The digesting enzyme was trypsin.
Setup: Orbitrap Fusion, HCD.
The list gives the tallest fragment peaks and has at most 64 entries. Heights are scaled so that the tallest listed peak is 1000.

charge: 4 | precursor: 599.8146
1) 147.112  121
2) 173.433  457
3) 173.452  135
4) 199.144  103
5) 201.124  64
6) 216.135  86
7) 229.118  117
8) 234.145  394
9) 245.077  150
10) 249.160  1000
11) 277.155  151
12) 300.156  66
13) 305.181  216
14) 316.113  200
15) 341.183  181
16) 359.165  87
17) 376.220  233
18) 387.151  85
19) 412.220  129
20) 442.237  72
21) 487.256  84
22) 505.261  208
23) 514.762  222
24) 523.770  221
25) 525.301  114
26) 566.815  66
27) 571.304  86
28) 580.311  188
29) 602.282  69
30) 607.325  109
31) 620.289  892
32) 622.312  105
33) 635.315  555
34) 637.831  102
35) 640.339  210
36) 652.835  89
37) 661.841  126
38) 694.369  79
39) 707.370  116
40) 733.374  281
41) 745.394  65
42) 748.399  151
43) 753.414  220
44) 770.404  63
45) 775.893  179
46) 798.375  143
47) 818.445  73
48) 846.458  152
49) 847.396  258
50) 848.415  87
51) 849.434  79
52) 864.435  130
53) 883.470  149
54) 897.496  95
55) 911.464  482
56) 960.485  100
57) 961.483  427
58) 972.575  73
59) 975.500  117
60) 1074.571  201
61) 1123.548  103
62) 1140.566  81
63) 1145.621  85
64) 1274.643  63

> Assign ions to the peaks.
249.160 a2, 620.289 y6, 635.315 b5, 911.464 b7, 961.483 y9, 234.145 y2, 733.374 y7, 376.220 y4, 305.181 y3, 505.261 y5, 1074.571 y10, 316.113 internal DEA, 341.183 internal PDK, 775.893 b13++, 846.458 y8, 277.155 b2, 245.077 internal DE, 883.470 a7, 798.375 b6, 412.220 internal PDKA, 661.841 b11++, 147.112 y1, 229.118 internal ID, 707.370 y19+++, 525.301 internal PDKAI, 607.325 a5, 1123.548 b9, 652.835 b11-H2O++, 359.165 internal SDR, 216.135 y2-H2O, 387.151 internal DEAA, 487.256 y5-H2O, 602.282 y6-H2O, 300.156 internal AID, 201.124 internal IS

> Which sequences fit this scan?
1. YISDRYLPDKAIDLIDEAASK (secure)

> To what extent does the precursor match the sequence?
That is an error of +0.9 ppm, since the calculated m/z is 599.8141.

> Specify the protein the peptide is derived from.
Class III stress response-related ATPase, AAA+ superfamily (clpC, Q18CA9), residues 387 to 407.